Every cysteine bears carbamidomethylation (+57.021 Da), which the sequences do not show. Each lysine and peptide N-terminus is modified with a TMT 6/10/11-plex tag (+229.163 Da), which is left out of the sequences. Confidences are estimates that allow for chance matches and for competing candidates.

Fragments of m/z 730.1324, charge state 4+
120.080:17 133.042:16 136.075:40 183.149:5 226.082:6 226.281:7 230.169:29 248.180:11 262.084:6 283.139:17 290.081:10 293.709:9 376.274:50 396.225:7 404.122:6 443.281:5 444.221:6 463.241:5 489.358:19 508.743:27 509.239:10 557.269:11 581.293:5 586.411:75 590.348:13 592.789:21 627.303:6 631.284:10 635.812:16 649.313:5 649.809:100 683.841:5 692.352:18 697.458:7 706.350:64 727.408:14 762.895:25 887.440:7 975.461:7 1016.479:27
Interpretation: NVFHCEPANILYICENQPLK, secure, 99%
Mods: only the fixed ones
Molecular formula: C125[13C]8H207N31[15N]2O36S2
Share of listed intensity explained: 83%
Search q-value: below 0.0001
From protein: Schlafen family member 5 (SLFN5, Q08AF3)
Position in protein: 597-616
Residues whose order the peaks leave open: N1-V2, Y12-Q17
Identified fragments:
120.080 17 imm(F)
133.042 16 imm(C(cam))
136.075 40 imm(Y)
183.149 5 unassigned
226.082 6 unassigned
226.281 7 unassigned
230.169 29 whole tag
248.180 11 unassigned
262.084 6 CE-CO internal
283.139 17 PAN internal
290.081 10 CE internal
293.709 9 y3++
376.274 50 y1+
396.225 7 PANI internal
404.122 6 CEN internal
443.281 5 b2+
444.221 6 b5++
463.241 5 unassigned
489.358 19 y2+
508.743 27 b6++
509.239 10 unassigned
557.269 11 b7++
581.293 5 unassigned
586.411 75 y3+
590.348 13 b3+
592.789 21 b8++
627.303 6 unassigned
631.284 10 unassigned
635.812 16 unassigned
649.313 5 unassigned
649.809 100 b9++
683.841 5 unassigned
692.352 18 unassigned
697.458 7 unassigned
706.350 64 b10++
727.408 14 b4+
762.895 25 b11++
887.440 7 b5+
975.461 7 unassigned
1016.479 27 b6+

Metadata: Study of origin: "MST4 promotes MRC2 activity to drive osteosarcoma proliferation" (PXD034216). The sample was taken from Homo sapiens. Sample conditions: strain: SaOS-2; material: osteosarcoma cells; tmt mix: MST4 overexpression and empty vector control, three replicates each. Proteins were subjected to digestion with trypsin. The spectra come from Orbitrap Fusion, and fragmentation was by HCD.